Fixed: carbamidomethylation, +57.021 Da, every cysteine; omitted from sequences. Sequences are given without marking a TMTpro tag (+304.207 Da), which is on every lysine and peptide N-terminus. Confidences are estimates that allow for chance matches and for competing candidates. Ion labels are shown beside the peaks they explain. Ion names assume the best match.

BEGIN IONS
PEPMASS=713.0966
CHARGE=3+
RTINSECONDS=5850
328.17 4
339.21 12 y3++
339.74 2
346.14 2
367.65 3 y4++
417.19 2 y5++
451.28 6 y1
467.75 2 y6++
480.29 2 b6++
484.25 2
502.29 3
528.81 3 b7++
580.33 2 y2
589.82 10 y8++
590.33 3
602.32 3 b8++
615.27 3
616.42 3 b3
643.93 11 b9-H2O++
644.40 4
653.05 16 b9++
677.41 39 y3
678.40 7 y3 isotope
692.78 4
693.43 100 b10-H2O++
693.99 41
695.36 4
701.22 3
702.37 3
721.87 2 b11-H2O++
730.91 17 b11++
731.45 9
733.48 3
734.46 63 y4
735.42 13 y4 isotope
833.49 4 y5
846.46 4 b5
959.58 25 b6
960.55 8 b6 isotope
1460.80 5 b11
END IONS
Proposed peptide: LVVTELPFTVGPEK
How sure: 99%
Modifications: only the fixed ones | Theoretical neutral mass: 2136.2691 Da | Error: -0.5 ppm | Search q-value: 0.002 | Measured neutral mass: 2136.268 Da | Cleavage: one end was not made by the enzyme | Stretches of unproven order: L1-V3, T4-E5

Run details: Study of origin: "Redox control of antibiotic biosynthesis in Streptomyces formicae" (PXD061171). Sample from Streptomyces formicae. The sample: material: whole-cell biomass; medium: SFM agar; time: 5 days growth. The digestion used trypsin. The spectra come from Orbitrap Eclipse, and fragmentation was by CID. Fragment masses are of low resolution, good to about 0.5 m/z.